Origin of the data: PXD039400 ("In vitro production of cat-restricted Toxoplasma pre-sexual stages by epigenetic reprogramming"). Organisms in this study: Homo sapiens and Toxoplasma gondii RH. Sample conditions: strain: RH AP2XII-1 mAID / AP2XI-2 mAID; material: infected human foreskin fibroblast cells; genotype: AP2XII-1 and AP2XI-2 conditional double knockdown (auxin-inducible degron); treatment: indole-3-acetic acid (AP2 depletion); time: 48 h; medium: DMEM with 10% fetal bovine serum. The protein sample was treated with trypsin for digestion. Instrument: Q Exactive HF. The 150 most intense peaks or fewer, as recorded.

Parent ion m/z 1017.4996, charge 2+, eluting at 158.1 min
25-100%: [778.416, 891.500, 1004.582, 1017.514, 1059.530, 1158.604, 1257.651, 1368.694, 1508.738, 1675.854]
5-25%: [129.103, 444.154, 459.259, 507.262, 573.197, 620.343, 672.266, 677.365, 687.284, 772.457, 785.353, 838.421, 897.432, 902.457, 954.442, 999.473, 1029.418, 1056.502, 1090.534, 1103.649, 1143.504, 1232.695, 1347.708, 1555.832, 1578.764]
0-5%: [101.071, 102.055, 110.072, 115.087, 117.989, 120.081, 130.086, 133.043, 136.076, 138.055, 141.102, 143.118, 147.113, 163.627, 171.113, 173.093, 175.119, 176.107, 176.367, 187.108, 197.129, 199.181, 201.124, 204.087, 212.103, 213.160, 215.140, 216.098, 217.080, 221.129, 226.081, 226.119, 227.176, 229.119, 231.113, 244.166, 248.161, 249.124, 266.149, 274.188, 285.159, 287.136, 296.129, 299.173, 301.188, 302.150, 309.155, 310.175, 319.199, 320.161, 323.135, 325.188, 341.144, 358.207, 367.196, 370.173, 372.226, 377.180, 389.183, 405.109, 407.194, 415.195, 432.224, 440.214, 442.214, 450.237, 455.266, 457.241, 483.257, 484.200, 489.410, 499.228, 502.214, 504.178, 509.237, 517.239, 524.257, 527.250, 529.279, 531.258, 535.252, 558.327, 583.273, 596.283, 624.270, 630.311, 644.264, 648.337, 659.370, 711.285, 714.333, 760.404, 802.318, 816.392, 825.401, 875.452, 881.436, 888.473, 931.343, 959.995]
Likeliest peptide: DDKPAC[+57.0215]DEVIITGLGMATK
How sure: 99%
Modified residues: carbamidomethylation on C6 | Elemental formula: C85H144N22O31S2 | Calculated mass: 2032.9809 Da | Matched intensity: 50% | Backbone bonds with an ion: 18 of 18 | From protein: Alba 2 (BN1205_071020, B9PQI5) | Location: 58-76 | Organism: Toxoplasma gondii
Ions assigned:
mz,ion
1675.854,y16
1004.582,y10
891.500,y9
778.416,y8
1578.764,y15
672.266,PAC[+57.0215]DEV internal
1347.708,y13
1143.504,b10
1103.649,y11
1232.695,y12
677.365,y7
507.262,y5
573.197,PAC[+57.0215]DE internal
838.421,y16^2+
902.457,y17^2+
620.343,y6
444.154,PAC[+57.0215]D internal
129.103,y1-H2O
687.284,b6
931.343,b8
659.370,y7-H2O
319.199,y3
959.995,y18^2+
527.250,b5
450.237,y4
802.318,b7
341.144,b3-H2O
760.404,y8-H2O
504.178,C[+57.0215]DEV internal
248.161,y2
509.237,b5-H2O
301.188,y3-H2O
147.113,y1
405.109,C[+57.0215]DE internal
229.119,EV internal
432.224,y4-H2O
201.124,EV-CO internal
199.181,II-CO internal
227.176,II internal
213.160,VI internal
171.113,GL internal
130.086,y1-NH3
143.118,GL-CO internal
133.043,immonium C(cam)
215.140,IT internal
173.093,AT internal
197.129,IT-H2O internal
102.055,immonium E